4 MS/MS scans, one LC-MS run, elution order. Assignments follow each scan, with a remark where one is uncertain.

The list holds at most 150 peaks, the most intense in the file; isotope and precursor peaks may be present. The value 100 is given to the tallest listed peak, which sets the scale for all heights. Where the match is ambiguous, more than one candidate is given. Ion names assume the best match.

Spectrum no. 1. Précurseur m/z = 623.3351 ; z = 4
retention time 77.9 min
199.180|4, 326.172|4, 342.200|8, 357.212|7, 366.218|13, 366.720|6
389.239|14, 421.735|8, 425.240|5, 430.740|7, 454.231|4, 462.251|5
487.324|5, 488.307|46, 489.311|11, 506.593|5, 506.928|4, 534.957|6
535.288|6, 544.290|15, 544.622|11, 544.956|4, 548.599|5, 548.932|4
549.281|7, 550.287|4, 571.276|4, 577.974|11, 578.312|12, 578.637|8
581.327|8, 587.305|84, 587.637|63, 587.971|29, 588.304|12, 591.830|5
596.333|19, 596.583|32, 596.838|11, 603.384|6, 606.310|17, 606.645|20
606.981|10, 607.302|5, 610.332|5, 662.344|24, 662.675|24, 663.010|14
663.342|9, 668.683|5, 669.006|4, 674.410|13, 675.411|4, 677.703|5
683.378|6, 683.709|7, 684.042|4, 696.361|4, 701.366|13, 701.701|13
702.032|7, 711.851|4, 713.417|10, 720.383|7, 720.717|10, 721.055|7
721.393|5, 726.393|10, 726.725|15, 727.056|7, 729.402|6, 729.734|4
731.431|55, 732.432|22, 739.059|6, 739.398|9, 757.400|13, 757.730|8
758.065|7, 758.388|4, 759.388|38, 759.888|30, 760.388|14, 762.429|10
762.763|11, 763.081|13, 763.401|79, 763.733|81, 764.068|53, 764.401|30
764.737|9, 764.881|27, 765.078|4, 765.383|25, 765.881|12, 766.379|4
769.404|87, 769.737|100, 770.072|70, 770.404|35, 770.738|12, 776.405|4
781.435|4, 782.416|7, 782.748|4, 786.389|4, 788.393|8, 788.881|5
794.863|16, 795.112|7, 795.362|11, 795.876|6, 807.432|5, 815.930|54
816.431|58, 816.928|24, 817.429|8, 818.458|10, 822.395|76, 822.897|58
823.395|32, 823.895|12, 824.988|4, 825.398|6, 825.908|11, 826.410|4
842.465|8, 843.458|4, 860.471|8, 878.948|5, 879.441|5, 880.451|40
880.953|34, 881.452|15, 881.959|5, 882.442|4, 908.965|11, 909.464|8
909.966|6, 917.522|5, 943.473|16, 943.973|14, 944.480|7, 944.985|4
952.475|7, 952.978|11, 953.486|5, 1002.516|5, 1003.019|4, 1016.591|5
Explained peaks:
y3: 389.239
y4: 488.307
y6: 674.410
y7: 731.431
y7(2+): 366.218
y8: 860.471
y8(2+): 430.740
y14(2+): 720.383
y19(3+): 683.378
y20(3+): 726.393
y21(3+): 769.404
b14(2+): 759.388
b14(3+): 506.593
b15(2+): 815.930
b15(3+): 544.290
b16(2+): 880.451
b16(3+): 587.305
b17(2+): 908.965
b17(3+): 606.310
b18(2+): 952.475
b20(3+): 701.366
b21(3+): 739.059
y7-H2O: 713.417
y7-H2O(2+): 357.212
y8-H2O: 842.465
y8-H2O(2+): 421.735
b18-H2O(2+): 943.473
internal-VLQ(+0.98): 342.200
y7(2+) 13C: 366.720
y4 13C: 489.311
b14(3+) 13C: 506.928
b15(3+) 13C: 544.622
b15(3+) 13C2: 544.956
b16(3+) 13C: 587.637
b16(3+) 13C2: 587.971
b16(3+) 13C3: 588.304
b17(3+) 13C: 606.645
b17(3+) 13C2: 606.981
y6 13C: 675.411
y19(3+) 13C: 683.709
y19(3+) 13C2: 684.042
b20(3+) 13C: 701.701
b20(3+) 13C2: 702.032
y20(3+) 13C: 726.725
y20(3+) 13C2: 727.056
y7 13C: 732.432
b21(3+) 13C: 739.398
b14(2+) 13C: 759.888
b14(2+) 13C2: 760.388
y21(3+) 13C: 769.737
y21(3+) 13C2: 770.072
y21(3+) 13C3: 770.404
b15(2+) 13C: 816.431
b15(2+) 13C2: 816.928
b15(2+) 13C3: 817.429
b16(2+) 13C: 880.953
b16(2+) 13C2: 881.452
b16(2+) 13C3: 881.959
b17(2+) 13C: 909.464
b17(2+) 13C2: 909.966
b18-H2O(2+) 13C: 943.973
b18-H2O(2+) 13C2: 944.480
b18-H2O(2+) 13C3: 944.985
b18(2+) 13C: 952.978
b18(2+) 13C2: 953.486
Match: ALEEPLRQ(+0.98)ISHNAGLEGSVVLQ(+0.98)K - 65% or ALEEPLRQISHN(+0.98)AGLEGSVVLQ(+0.98)K - 20% or anything else - 15%
The peaks do not settle the modification site.

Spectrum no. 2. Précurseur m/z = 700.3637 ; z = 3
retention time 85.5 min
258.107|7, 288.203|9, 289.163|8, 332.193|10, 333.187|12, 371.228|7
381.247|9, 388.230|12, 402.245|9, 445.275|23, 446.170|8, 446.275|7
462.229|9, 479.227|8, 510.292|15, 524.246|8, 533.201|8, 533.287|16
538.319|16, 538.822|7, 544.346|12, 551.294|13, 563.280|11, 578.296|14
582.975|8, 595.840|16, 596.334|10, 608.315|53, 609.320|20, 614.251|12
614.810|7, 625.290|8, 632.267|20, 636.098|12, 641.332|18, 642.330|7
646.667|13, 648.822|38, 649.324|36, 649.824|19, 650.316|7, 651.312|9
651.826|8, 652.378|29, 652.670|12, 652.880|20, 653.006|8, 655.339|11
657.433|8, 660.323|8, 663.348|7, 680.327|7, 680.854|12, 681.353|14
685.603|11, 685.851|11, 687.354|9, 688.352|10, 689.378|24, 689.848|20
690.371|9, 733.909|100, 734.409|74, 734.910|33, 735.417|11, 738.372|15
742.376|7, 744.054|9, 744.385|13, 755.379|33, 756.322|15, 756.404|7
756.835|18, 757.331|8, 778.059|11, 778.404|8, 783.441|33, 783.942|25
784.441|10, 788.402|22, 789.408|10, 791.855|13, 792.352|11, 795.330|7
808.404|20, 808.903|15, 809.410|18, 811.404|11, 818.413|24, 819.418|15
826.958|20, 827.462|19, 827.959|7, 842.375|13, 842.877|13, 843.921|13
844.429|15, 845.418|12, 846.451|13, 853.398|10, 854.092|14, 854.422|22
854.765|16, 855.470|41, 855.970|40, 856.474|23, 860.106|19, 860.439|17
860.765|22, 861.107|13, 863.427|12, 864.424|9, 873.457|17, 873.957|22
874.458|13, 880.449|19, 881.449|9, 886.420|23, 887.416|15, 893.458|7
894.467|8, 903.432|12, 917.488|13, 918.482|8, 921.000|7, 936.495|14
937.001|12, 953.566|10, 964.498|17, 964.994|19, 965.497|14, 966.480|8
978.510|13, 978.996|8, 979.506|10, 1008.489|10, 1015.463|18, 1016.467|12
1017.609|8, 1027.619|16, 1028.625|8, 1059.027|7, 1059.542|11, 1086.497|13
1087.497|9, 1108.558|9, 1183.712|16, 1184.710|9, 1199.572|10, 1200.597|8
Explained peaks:
y2: 289.163
y3: 402.245
y10(2+): 538.319
y11(2+): 595.840
y12(2+): 652.378
y13(2+): 733.909
y14(2+): 783.441
y15(2+): 826.958
y16(2+): 855.470
y17(2+): 921.000
y18(2+): 978.510
y18(3+): 652.670
b3: 258.107
b5: 446.170
b6: 533.201
b7: 632.267
b8: 795.330
b7-H2O: 614.251
y10(2+) 13C: 538.822
y12(2+) 13C: 652.880
y18(3+) 13C: 653.006
y13(2+) 13C: 734.409
y13(2+) 13C2: 734.910
y13(2+) 13C3: 735.417
y14(2+) 13C: 783.942
y14(2+) 13C2: 784.441
y15(2+) 13C: 827.462
y15(2+) 13C2: 827.959
y16(2+) 13C: 855.970
y16(2+) 13C2: 856.474
Match: AADMGSVYLDPAIAHLALNR as its M+1 isotope - 99%
Mods: none
Elemental formula: C92H148N26O28S
Theoretical neutral mass: 2097.0677 Da
Share of listed intensity explained: 29%

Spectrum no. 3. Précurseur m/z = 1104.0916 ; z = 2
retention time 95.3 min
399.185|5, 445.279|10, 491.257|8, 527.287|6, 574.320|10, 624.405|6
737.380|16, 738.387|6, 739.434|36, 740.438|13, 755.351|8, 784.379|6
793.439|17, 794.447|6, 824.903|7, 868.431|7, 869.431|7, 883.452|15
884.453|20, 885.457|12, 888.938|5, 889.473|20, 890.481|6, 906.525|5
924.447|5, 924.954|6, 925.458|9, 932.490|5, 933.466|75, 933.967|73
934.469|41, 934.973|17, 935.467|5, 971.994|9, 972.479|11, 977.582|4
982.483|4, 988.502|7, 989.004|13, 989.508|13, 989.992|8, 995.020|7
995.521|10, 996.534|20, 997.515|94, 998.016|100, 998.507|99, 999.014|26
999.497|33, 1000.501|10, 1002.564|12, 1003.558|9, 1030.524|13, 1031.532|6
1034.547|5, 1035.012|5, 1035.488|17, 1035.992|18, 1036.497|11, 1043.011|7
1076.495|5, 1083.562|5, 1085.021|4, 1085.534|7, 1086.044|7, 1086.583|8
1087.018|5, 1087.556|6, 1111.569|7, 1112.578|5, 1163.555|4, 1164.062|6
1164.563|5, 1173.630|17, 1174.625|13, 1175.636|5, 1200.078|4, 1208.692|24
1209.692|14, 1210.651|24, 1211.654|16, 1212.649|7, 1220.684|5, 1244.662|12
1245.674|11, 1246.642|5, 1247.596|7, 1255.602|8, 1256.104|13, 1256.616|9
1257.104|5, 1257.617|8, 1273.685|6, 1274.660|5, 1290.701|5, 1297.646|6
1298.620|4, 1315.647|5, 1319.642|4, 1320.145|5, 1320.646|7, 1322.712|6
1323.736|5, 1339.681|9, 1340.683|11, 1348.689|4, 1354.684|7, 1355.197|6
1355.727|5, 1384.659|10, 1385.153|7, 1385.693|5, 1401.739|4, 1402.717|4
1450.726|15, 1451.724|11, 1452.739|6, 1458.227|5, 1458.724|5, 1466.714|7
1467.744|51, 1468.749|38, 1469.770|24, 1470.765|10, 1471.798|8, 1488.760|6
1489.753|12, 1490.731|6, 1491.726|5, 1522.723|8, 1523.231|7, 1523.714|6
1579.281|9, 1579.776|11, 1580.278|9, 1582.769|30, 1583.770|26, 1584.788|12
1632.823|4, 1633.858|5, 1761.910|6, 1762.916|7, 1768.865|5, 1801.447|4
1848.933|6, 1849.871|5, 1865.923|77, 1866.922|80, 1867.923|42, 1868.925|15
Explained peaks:
y4: 445.279
y5: 574.320
y6: 737.380
y7: 884.453
y9: 1111.569
y10: 1210.651
y11: 1339.681
y12: 1467.744
y13: 1582.769
y15: 1768.865
y16: 1865.923
y16(2+): 933.466
y17(2+): 997.515
b6: 624.405
b7: 739.434
b9: 996.534
b11: 1208.692
b12: 1322.712
b15: 1761.910
b17(2+): 995.020
b18(2+): 1030.524
y12-NH3: 1450.726
y16-NH3: 1848.933
y16-H2O(2+): 924.447
y16-NH3(2+): 924.954
y17-H2O(2+): 988.502
y17-NH3(2+): 989.004
internal-PSVD: 399.185
y6 13C: 738.387
b7 13C: 740.438
y7 13C: 885.457
y16-NH3(2+) 13C: 925.458
y16(2+) 13C: 933.967
y16(2+) 13C2: 934.469
y16(2+) 13C3: 934.973
y17-NH3(2+) 13C: 989.508
b17(2+) 13C: 995.521
y17(2+) 13C: 998.016
y9 13C: 1112.578
b11 13C: 1209.692
y10 13C: 1211.654
y10 13C2: 1212.649
y11 13C: 1340.683
y12-NH3 13C: 1451.724
y12-NH3 13C2: 1452.739
y12 13C: 1468.749
y13 13C: 1583.770
b15 13C: 1762.916
y16 13C: 1866.922
y16 13C2: 1867.923
y16 13C3: 1868.925
Match: VIKPSVDQEVINFYENLAK as its M+1 isotope - 99%
Mods: none
Elemental formula: C101H160N24O31
Theoretical neutral mass: 2205.1681 Da
Share of listed intensity explained: 57%

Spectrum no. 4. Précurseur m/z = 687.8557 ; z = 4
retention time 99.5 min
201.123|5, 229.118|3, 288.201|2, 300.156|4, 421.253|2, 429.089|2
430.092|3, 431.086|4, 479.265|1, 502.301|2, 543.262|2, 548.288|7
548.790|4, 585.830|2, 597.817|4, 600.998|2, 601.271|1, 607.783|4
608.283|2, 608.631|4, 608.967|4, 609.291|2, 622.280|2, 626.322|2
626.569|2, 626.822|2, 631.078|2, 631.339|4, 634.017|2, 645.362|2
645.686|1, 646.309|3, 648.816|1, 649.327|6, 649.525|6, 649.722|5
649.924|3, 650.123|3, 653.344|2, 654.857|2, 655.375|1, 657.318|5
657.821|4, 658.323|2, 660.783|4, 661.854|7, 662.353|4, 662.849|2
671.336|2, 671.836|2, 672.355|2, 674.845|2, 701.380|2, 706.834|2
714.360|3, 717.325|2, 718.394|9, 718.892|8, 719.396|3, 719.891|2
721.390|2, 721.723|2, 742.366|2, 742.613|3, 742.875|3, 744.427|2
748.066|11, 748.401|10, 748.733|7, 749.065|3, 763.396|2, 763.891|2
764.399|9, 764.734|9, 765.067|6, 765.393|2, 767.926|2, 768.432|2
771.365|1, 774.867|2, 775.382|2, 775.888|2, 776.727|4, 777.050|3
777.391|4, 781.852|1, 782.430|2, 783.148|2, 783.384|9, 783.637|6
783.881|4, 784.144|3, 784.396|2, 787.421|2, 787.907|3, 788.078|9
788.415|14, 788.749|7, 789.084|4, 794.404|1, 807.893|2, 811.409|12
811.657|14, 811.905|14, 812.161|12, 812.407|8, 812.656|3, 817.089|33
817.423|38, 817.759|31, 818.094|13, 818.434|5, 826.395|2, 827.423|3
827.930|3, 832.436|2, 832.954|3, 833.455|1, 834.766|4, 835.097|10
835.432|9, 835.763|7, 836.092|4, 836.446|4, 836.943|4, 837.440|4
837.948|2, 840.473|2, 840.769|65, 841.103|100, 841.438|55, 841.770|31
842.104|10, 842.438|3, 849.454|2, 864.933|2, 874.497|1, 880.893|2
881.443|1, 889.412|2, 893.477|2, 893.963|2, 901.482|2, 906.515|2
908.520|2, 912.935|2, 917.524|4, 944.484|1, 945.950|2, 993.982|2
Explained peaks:
y3: 421.253
y8(2+): 548.288
y9(2+): 597.817
y10(2+): 661.854
y11(2+): 718.394
y11(3+): 479.265
y12(2+): 767.926
y13(2+): 832.436
y17(3+): 721.390
y18(3+): 764.399
y19(3+): 788.078
y20(3+): 817.089
y21(3+): 840.769
b2: 229.118
b3: 300.156
b10(2+): 543.262
b11(2+): 607.783
b12(2+): 657.318
b15(2+): 827.423
b20(3+): 776.727
y6-NH3: 775.382
y10-NH3(2+): 653.344
y14-H2O(2+): 901.482
b12-NH3(2+): 648.816
a2: 201.123
y8(2+) 13C: 548.790
b11(2+) 13C: 608.283
b12(2+) 13C: 657.821
b12(2+) 13C2: 658.323
y10(2+) 13C: 662.353
y10(2+) 13C2: 662.849
y11(2+) 13C: 718.892
y11(2+) 13C2: 719.396
y11(2+) 13C3: 719.891
y17(3+) 13C: 721.723
y18(3+) 13C: 764.734
y18(3+) 13C2: 765.067
y12(2+) 13C: 768.432
y19(3+) 13C: 788.415
y19(3+) 13C2: 788.749
y19(3+) 13C3: 789.084
y20(3+) 13C: 817.423
y20(3+) 13C2: 817.759
y20(3+) 13C3: 818.094
b15(2+) 13C: 827.930
y21(3+) 13C: 841.103
y21(3+) 13C2: 841.438
y21(3+) 13C3: 841.770
Match: DLASAQ(+0.98)DLNREVLQVFRENQVFR - 65% or DLASAQDLN(+0.98)REVLQVFRENQVFR - 30%
The peaks do not settle the modification site.

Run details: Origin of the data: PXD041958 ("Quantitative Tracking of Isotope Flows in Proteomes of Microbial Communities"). Chemoautotrophic acid mine drainage biofilms grown in laboratory bioreactors with (15NH4)2SO4 as nitrogen source; whole-cell protein extract digested and analysed by LC-MS/MS on an LTQ Orbitrap Velos with Orbitrap MS2. Conditions of this sample: organism: acid mine drainage microbial community; material: biofilm; time: time point 0; setting: laboratory bioreactor, 40 °C, aerobic. The digesting enzyme was trypsin. For these measurements the instrument was LTQ Orbitrap Velos and fragmentation was done by CID.